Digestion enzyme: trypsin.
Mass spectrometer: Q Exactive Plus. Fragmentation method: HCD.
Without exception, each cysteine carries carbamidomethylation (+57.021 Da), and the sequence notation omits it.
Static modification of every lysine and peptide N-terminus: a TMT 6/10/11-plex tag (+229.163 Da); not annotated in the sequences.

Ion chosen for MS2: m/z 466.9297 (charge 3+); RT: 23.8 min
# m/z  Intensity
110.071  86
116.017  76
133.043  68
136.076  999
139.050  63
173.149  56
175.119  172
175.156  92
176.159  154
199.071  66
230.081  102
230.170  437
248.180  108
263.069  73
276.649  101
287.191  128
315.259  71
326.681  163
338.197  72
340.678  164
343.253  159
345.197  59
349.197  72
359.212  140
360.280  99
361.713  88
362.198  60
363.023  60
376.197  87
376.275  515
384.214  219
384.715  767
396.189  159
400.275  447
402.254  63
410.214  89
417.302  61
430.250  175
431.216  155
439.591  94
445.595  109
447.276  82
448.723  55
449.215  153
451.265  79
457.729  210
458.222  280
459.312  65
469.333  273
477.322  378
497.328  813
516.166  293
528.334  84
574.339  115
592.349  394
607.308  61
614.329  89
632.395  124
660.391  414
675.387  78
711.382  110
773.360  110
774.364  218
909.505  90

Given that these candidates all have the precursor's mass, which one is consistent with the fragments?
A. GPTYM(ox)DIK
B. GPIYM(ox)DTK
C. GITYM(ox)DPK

Option B, GPIYM(ox)DTK. Matched b and y ions per candidate: 2 for A, 6 for B and 3 for C.

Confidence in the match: 99%
Explained peaks:
y1 +K: 376.275
y2 +T: 477.322
y3 +D: 592.349
b1 +G: 287.191
b3 +PI: 497.328
b4 +Y: 660.391
y2-H2O: 459.312
y3-H2O: 574.339
y4-CH4SO: 675.387
a3: 469.333
a4: 632.395
p-CH4SO+++: 445.595
immonium Y: 136.076
whole tag: 230.170